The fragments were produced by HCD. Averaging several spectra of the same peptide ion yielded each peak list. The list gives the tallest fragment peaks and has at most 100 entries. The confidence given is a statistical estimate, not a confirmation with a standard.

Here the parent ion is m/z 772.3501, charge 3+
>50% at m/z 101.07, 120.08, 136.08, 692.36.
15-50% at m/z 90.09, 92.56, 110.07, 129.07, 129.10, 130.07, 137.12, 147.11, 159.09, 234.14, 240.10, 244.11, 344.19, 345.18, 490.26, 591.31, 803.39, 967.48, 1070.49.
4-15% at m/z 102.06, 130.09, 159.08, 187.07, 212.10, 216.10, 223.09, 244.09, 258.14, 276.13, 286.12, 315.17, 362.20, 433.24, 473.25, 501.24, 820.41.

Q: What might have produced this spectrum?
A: {"SGIGWTGSGGEQQCFQTTGAQSK": 0.99}

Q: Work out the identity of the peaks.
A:
101.07 Imm-Q
102.06 Imm-E
120.08 Imm-F
129.07 internal GA
129.10 y1-H2O
130.09 y1-NH3
147.11 y1
159.08 internal TG
159.09 Imm-W
187.07 internal GE
216.10 internal QS
234.14 y2
244.09 internal GGE
244.11 internal GW
258.14 b3
276.13 internal FQ
315.17 b4
344.19 y3-H2O
345.18 y3-NH3
362.20 y3
433.24 y4
473.25 a5
490.26 y5
501.24 b5
591.31 y6
692.36 y7
820.41 y8
967.48 y9
1070.49 y10

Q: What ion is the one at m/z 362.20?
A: That peak, m/z 362.20, is y3: the last 3 residues (QSK), charge 1+.

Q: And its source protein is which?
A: Maltoporin (lamB, P02943), residues 34 to 56.

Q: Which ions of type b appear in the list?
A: b3, b4 and b5.

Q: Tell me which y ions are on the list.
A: y1, y2, y3, y4, y5, y6, y7, y8, y9 and y10.